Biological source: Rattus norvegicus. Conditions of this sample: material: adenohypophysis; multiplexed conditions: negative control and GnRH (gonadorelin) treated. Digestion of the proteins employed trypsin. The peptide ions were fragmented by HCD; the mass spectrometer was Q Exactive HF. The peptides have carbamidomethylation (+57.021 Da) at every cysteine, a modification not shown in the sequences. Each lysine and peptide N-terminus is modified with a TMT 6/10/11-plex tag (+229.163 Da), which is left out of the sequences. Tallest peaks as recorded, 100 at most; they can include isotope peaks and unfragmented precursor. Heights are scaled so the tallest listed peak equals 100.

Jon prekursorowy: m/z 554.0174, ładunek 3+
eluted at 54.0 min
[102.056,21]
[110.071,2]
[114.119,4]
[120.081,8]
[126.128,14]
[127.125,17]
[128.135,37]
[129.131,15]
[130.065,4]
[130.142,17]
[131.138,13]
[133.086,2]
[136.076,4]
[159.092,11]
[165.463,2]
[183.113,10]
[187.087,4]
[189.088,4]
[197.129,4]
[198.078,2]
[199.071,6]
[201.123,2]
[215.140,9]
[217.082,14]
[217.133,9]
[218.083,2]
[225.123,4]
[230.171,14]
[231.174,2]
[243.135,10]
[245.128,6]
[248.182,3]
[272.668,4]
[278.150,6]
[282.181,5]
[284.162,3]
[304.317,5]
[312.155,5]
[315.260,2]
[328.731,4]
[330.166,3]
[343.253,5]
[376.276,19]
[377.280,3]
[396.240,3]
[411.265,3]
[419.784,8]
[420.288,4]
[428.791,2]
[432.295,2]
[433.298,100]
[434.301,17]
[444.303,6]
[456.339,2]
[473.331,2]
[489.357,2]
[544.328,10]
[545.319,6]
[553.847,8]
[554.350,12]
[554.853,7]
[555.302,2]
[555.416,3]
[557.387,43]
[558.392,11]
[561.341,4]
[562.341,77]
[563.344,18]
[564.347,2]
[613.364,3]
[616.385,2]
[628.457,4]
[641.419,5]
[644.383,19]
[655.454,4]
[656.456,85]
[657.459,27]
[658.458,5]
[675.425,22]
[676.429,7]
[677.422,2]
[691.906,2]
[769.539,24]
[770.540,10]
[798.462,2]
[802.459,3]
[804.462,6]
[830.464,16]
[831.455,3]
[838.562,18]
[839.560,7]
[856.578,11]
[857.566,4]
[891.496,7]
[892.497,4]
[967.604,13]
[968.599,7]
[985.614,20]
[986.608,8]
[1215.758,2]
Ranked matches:
- LTLVISELEGK, probability 0.99
Modifications: only the fixed ones
Elemental formula: C70[13C]8H136N14[15N]2O22
Intensity explained: 79%
Precursor neutral mass: 1659.030 Da
Order not shown by the fragments: none
Assigned peaks: {"102.056": "E immonium", "126.128": "reporter ion", "127.125": "reporter ion", "128.135": "reporter ion", "129.131": "reporter ion", "130.142": "reporter ion", "131.138": "reporter ion", "183.113": "int IS-H2O", "189.088": "int SE-CO", "197.129": "int TL-H2O", "199.071": "int SE-H2O", "201.123": "int IS", "215.140": "int TL", "217.082": "int SE", "218.083": "int SE iso1", "225.123": "int EL-H2O", "230.171": "tag ion", "231.174": "tag ion iso1", "243.135": "int EL", "272.668": "y3-H2O 2+", "312.155": "int ISE-H2O", "315.260": "a1", "330.166": "int ISE", "343.253": "b1", "376.276": "y1", "377.280": "y1 iso1", "433.298": "y2", "434.301": "y2 iso1", "444.303": "b2", "544.328": "y3-H2O", "545.319": "y3-NH3", "557.387": "b3", "558.392": "b3 iso1", "562.341": "y3", "563.344": "y3 iso1", "564.347": "y3 iso2", "628.457": "a4", "656.456": "b4", "657.459": "b4 iso1", "658.458": "b4 iso2", "675.425": "y4", "676.429": "y4 iso1", "769.539": "b5", "770.540": "b5 iso1", "804.462": "y5", "838.562": "b6-H2O", "839.560": "b6-H2O iso1", "856.578": "b6", "891.496": "y6", "892.497": "y6 iso1", "967.604": "b7-H2O", "968.599": "b7-H2O iso1", "985.614": "b7"}